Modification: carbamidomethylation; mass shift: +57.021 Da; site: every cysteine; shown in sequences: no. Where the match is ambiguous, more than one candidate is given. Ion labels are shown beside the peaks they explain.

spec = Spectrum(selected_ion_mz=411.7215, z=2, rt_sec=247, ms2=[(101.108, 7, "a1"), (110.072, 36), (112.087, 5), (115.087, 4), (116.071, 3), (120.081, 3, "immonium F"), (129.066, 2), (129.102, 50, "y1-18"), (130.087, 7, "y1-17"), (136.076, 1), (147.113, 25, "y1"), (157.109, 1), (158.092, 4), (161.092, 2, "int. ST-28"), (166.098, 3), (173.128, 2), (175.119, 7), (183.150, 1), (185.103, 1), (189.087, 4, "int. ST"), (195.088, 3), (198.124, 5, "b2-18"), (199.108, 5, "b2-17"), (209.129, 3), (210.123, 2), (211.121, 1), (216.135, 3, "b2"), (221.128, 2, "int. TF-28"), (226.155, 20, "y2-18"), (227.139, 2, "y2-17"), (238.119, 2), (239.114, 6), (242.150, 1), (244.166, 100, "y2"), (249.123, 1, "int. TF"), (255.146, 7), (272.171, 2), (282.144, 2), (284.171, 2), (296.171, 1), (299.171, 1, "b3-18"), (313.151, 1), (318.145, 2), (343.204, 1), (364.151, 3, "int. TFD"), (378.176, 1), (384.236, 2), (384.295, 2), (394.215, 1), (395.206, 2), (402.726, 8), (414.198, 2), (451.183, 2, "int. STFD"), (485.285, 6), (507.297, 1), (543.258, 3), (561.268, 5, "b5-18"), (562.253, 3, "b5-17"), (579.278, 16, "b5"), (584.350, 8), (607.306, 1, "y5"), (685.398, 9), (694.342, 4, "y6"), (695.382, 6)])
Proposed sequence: KSTFDPK (almost certain)
Modified residues: none
Chemical formula: C37H59N9O12
Precursor mass error: +0.2 ppm
Backbone bonds with an ion: 4 of 6
Measured neutral mass: 821.428 Da
Stretches of unproven order: T3-D5

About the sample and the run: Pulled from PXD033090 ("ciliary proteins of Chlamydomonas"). Derived from Chlamydomonas reinhardtii. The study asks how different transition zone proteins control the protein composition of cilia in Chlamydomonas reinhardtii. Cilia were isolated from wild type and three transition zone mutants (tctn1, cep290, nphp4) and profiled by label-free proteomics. Cilia isolated by pH shock deciliation and sucrose gradient; RIPA lysis, acetone precipitation, reduction/alkylation, trypsin digestion in SDC; nano-LC C18 (EASY-nLC1200) on Q Exactive HF-X, DDA top 20 HCD; label-free quantification. Recorded for this sample: strain: 21gr (CC-1690, mt+); genotype: wild type; material: cilia. The protease used was trypsin. Which fragmentation method? HCD.